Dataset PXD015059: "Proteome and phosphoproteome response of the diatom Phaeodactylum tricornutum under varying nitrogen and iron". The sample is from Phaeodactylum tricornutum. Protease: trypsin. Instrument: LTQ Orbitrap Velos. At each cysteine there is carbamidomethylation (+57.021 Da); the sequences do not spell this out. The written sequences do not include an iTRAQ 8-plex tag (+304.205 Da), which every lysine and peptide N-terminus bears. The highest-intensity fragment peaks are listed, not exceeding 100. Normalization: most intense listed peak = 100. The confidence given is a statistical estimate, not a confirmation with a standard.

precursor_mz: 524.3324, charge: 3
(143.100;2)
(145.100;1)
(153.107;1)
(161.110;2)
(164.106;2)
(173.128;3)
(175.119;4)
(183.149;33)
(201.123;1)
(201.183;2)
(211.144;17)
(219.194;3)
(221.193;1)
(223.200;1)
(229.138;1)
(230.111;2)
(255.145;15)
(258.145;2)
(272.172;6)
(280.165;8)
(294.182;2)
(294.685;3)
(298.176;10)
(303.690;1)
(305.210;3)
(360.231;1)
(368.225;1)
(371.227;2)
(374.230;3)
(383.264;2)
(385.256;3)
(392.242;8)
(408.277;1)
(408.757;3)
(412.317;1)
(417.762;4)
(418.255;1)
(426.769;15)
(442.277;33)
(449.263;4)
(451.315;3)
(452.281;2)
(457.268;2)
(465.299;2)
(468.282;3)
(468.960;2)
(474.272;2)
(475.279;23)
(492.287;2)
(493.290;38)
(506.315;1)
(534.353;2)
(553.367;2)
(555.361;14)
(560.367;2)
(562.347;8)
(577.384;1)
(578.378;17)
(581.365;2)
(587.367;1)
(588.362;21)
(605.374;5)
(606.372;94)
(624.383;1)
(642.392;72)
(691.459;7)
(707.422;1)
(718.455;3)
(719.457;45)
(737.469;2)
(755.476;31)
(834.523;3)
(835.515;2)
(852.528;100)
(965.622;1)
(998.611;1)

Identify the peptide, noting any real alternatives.
STLIPLSIGLPR
Probability correct: 99%
Not ruled out: -

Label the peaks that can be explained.
852.528: y8, 606.372: b3, 642.392: y6, 719.457: b4, 493.290: b2, 183.149: internal-IP-28, 442.277: y4, 755.476: y7, 475.279: b2-18, 588.362: b3-18, 211.144: internal-IP, 578.378: a3, 426.769: y8(2+), 255.145: y2-17, 555.361: y5, 298.176: internal-PLS, 392.242: b1, 280.165: internal-PLS-18, 272.172: y2, 175.119: y1, 417.762: y8-18(2+), 834.523: y8-18, 305.210: whole tag, 385.256: y3, 173.128: internal-LS-28, 468.282: internal-PLSIG, 465.299: a2, 581.365: y11-18(2+), 258.145: internal-SIG, 371.227: internal-LSIG, 737.469: y7-18, 201.123: internal-LS, 624.383: y6-18, 418.255: y8-17(2+), 998.611: b7-18, 368.225: y3-17, 965.622: y9

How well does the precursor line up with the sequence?
Calculation gives m/z 524.3326, hence an error of -0.5 ppm.

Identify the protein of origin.
Phospholipid/glycerol acyltransferase domain-containing protein (PHATRDRAFT_42446, B7FRB8), residues 232 to 243.

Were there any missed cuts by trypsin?
Zero.